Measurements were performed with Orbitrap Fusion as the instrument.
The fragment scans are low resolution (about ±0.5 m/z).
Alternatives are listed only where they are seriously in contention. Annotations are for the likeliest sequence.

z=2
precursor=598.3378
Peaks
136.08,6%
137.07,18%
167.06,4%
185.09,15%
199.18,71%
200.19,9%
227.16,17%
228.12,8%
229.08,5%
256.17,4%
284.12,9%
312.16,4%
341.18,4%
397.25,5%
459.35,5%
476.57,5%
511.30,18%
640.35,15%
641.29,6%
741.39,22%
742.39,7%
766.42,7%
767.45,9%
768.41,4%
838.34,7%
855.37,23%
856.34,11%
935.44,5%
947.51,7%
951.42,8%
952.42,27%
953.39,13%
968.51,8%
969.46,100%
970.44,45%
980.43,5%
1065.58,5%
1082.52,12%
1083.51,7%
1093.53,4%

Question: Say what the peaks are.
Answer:
y(1)	185.09
y(2)	284.12
y(3)	397.25
y(4)	511.30
y(5)	640.35
y(6)	741.39
y(7)	855.37
y(8)	969.46
y(9)	1082.52
b(2)	227.16
b(3)	341.18
y(1)-H2O	167.06
y(7)-NH3	838.34
y(8)-H2O	951.42
y(8)-NH3	952.42
y(9)-NH3	1065.58
a(2)	199.18
y(5) 13C	641.29
y(6) 13C	742.39
y(7) 13C	856.34
y(8)-NH3 13C	953.39
y(8) 13C	970.44
y(9) 13C	1083.51

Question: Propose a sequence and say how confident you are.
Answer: {"IINNTENLVR[Label:13C(6)15N(4)]": "secure"}

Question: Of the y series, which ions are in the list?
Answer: y1, y2, y3, y4, y5, y6, y7, y8 and y9.

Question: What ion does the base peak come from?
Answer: mz=969.46; ion=y(8); description=the last 8 residues (NNTENLVR), charge 1+